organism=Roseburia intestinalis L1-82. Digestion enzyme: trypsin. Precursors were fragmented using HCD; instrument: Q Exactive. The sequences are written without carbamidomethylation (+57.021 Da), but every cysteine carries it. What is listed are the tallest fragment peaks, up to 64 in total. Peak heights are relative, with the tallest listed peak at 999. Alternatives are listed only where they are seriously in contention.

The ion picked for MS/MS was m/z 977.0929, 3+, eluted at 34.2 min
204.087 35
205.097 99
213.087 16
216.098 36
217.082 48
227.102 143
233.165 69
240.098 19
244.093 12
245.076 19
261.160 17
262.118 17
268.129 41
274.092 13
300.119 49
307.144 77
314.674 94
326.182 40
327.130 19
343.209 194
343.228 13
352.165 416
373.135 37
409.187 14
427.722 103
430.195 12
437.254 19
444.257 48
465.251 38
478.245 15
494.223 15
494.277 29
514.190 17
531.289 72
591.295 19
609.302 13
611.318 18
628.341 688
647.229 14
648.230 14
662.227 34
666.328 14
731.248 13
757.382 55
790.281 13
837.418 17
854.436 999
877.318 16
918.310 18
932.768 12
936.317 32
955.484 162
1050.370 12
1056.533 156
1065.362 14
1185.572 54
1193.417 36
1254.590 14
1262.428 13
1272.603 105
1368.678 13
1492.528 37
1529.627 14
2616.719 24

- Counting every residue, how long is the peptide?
  Number of residues: 29.

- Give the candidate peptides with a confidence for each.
  GFFIGSGDSGADSSDEQSETTPEPSTPAR
Conf.: almost certain, 99%
Other candidates: none found

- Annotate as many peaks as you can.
  y8 854.44, y6 628.34, b3 352.17, y3 343.21, y9 955.48, y10 1056.53, PE internal 227.10, y12 1272.60, y8^2 427.72, b2 205.10, y6^2 314.67, y5 531.29, FI-28 internal 233.17, y7 757.38, y11 1185.57, y4 444.26, SE internal 217.08, y3-17 326.18, b4 465.25, DEQ internal 373.14, QS internal 216.10, DE internal 245.08, a4 437.25, b6-18 591.30, y6-17 611.32, FI internal 261.16, y9^2 478.25, b7 666.33, y12-18 1254.59, b6 609.30, GAD internal 244.09

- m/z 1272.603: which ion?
  The peak at m/z 1272.603 is the ion y12, which here means the last 12 residues (SETTPEPSTPAR), charge 1+.

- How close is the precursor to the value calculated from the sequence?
  From the calculated m/z, 977.0917, an error of +1.2 ppm follows.

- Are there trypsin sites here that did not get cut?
  Missed sites: 0.

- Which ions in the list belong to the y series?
  y3, y4, y5, y6, y7, y8, y9, y10, y11 and y12.